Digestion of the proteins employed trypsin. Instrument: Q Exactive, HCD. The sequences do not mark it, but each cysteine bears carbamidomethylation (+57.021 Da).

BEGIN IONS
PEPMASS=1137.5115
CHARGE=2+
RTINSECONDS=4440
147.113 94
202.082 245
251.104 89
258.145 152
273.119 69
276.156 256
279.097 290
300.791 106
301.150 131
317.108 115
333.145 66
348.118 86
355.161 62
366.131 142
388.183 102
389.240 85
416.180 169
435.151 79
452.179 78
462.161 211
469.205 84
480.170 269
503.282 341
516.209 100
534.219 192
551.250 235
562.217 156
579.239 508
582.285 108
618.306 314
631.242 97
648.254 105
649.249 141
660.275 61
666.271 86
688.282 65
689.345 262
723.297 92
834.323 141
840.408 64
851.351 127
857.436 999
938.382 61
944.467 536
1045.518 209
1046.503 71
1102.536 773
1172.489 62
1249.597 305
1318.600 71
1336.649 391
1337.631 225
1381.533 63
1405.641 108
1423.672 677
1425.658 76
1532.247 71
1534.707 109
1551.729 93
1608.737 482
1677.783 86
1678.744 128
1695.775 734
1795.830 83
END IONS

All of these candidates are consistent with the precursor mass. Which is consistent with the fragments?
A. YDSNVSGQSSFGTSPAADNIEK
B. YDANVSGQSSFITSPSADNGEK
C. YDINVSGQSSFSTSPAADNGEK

It is A, YDSNVSGQSSFGTSPAADNIEK.

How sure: firm, 99%
What each peak is: 147.113 is y1 | 202.082 is internal SN | 251.104 is a2 | 258.145 is y2-H2O | 273.119 is internal SGQ | 276.156 is y2 | 279.097 is b2 | 301.150 is internal SNV | 317.108 is internal DSN | 348.118 is b3-H2O | 355.161 is internal PAAD | 366.131 is b3 | 388.183 is internal SNVS | 389.240 is y3 | 416.180 is internal DSNV | 452.179 is a4 | 462.161 is b4-H2O | 469.205 is internal PAADN | 480.170 is b4 | 503.282 is y4 | 562.217 is b5-NH3 | 579.239 is b5 | 582.285 is internal PAADNI | 618.306 is y5 | 648.254 is b6-H2O | 649.249 is b6-NH3 | 666.271 is b6 | 689.345 is y6 | 723.297 is b7 | 834.323 is b8-NH3 | 840.408 is y8-NH3 | 851.351 is b8 | 857.436 is y8 | 938.382 is b9 | 944.467 is y9 | 1045.518 is y10 | 1102.536 is y11 | 1172.489 is b11 | 1249.597 is y12 | 1336.649 is y13 | 1405.641 is y14-H2O | 1423.672 is y14 | 1534.707 is y15-NH3 | 1551.729 is y15 | 1608.737 is y16 | 1677.783 is y17-H2O | 1678.744 is y17-NH3 | 1695.775 is y17